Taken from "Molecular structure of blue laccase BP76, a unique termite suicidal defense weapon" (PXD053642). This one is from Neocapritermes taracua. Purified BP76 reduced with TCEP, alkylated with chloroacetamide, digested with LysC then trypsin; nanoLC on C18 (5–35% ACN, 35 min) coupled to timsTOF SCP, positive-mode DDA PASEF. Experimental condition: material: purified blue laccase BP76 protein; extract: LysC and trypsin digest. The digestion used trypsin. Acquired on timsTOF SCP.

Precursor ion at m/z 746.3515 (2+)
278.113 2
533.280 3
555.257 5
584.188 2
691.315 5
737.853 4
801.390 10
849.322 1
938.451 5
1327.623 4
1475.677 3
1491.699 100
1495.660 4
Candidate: YNYLHGPNPFNR (confidence 0.90)
Formula: C69H94N20O18; Calculated monoisotopic mass: 1490.7055 Da; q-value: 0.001; Neutral mass: 1490.688 Da; Specificity: one end was not made by the enzyme
Marked peaks:
278.113 b2
533.280 y4
691.315 b5
801.390 y7
938.451 y8
1491.699 p